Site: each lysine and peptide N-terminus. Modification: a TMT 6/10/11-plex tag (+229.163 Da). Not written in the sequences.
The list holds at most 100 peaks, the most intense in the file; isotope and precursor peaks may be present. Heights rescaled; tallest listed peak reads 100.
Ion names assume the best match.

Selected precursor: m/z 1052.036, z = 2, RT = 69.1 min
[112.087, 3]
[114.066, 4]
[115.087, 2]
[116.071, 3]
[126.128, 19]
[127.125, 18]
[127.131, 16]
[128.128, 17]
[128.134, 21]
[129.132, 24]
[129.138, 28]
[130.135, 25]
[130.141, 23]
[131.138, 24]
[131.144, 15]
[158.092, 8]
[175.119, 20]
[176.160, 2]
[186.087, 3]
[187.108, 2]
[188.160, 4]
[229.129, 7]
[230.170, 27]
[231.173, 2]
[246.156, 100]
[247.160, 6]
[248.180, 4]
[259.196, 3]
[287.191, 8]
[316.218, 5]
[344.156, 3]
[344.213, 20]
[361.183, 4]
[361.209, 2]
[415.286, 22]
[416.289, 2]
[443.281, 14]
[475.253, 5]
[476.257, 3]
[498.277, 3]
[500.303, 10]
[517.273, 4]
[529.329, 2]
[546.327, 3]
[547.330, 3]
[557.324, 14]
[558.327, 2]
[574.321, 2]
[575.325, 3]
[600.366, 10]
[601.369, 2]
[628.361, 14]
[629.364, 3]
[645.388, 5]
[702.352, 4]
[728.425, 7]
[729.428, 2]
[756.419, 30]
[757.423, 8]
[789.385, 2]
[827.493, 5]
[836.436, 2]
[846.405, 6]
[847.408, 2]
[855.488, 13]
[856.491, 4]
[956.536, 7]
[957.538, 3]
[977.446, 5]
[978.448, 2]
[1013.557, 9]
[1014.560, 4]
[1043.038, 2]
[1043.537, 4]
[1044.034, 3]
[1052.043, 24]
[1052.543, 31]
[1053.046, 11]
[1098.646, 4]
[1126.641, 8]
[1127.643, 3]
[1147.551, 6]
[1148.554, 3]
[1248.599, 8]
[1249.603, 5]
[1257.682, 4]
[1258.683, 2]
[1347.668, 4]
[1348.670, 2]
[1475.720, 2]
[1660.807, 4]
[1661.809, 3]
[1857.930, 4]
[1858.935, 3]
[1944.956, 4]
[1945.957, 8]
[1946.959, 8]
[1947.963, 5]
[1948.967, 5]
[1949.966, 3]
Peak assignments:
112.087 Imm-R-NH3
126.128 reporter ion
127.125 reporter ion
127.131 reporter ion
128.128 reporter ion
128.134 reporter ion
129.132 reporter ion
129.138 reporter ion
130.135 reporter ion
130.141 reporter ion
131.138 reporter ion
131.144 reporter ion
158.092 y1-NH3
175.119 y1
186.087 int GQ
229.129 y2-NH3
230.170 whole tag
231.173 whole tag iso1
246.156 y2
247.160 y2 iso1
259.196 a1
287.191 b1
316.218 a2
344.156 y3-NH3
344.213 b2
361.183 y3
415.286 a3
416.289 a3 iso1
443.281 b3
500.303 b4
517.273 y5
529.329 a5
557.324 b5
558.327 b5 iso1
600.366 a6
601.369 a6 iso1
628.361 b6
629.364 b6 iso1
702.352 y7
728.425 a7
729.428 a7 iso1
756.419 b7
757.423 b7 iso1
789.385 y8
827.493 a8
846.405 y9
847.408 y9 iso1
855.488 b8
856.491 b8 iso1
956.536 b9
957.538 b9 iso1
977.446 y10
978.448 y10 iso1
1013.557 b10
1014.560 b10 iso1
1043.038 prec-H2O++
1043.537 prec-NH3++
1044.034 prec-NH3++ iso1
1052.043 prec++
1052.543 prec++ iso1
1053.046 prec++ iso2
1098.646 a11
1126.641 b11
1127.643 b11 iso1
1147.551 y12
1148.554 y12 iso1
1248.599 y13
1249.603 y13 iso1
1257.682 b12
1258.683 b12 iso1
1347.668 y14
1348.670 y14 iso1
1475.720 y15
1660.807 y18
1661.809 y18 iso1
1857.930 b19
1858.935 b19 iso1
Plausible peptides:
* GGVGGAQVTGLMGSGQGVDAR (99%)
PTMs: only the fixed ones
Formula: C83[13C]4H148N27[15N]O30S
Matched intensity: 91%
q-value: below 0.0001
Observed mass: 2102.057 Da
Residues whose order the peaks leave open: G15-Q16, G17-V18

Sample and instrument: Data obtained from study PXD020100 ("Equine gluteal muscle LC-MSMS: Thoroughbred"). The origin of the sample is Equus caballus. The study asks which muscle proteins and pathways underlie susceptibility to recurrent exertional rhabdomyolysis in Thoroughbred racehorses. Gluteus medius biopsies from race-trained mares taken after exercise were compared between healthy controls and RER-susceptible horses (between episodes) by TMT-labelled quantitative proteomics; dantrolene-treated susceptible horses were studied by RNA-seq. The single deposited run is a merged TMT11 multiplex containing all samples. Sample conditions: strain: Thoroughbred; material: gluteus medius muscle; mixed groups: 5 RER-susceptible and 5 control horses in one TMT11 multiplex. Digestion was done with trypsin. Run on Q Exactive HF.